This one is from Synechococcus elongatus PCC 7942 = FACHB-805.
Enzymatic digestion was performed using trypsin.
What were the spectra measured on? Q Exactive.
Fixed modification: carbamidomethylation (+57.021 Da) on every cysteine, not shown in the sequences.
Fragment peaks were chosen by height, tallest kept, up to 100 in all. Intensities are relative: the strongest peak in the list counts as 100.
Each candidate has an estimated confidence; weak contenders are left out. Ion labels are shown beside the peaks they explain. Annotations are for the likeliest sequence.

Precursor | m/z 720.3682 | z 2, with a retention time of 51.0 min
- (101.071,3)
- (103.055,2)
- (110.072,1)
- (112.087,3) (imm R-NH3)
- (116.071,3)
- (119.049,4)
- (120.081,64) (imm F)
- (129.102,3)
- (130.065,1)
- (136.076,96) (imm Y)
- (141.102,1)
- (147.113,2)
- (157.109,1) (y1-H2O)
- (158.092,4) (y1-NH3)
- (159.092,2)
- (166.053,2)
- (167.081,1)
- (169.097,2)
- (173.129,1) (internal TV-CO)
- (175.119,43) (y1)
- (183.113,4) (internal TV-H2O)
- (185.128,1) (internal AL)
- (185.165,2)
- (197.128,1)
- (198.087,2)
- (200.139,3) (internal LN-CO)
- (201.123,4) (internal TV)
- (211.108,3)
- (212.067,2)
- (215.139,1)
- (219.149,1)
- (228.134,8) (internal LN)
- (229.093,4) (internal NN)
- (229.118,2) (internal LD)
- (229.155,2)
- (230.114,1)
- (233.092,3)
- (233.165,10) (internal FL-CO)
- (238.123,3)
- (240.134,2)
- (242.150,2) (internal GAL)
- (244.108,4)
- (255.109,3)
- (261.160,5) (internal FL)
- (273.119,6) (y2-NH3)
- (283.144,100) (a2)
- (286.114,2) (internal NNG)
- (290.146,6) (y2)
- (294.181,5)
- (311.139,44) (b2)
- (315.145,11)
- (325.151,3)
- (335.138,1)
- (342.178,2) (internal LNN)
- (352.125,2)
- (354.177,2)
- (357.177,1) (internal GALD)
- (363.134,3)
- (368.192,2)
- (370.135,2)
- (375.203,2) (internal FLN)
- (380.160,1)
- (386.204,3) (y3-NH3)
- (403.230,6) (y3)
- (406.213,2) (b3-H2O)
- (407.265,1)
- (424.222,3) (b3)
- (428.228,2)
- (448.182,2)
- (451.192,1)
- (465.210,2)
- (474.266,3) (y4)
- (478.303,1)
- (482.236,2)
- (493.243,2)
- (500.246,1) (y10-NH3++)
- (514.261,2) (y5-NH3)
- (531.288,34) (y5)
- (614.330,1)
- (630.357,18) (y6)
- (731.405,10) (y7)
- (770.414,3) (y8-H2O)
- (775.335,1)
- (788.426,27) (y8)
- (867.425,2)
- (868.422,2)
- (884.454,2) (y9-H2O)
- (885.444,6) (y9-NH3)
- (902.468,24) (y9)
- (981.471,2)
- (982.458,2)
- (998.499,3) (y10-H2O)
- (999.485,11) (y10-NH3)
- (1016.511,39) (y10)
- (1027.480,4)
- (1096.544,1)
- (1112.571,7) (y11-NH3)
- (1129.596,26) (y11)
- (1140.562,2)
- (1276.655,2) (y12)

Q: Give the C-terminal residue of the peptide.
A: Residue: arginine (R).

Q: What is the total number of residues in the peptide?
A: 13 residues in total.

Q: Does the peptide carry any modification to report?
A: No.

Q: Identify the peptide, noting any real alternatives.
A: YFLNNGTVGALDR 99%

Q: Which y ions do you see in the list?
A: y1, y2, y3, y4, y5, y6, y7, y8, y9, y10, y11 and y12.

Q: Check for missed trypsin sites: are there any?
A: There are none.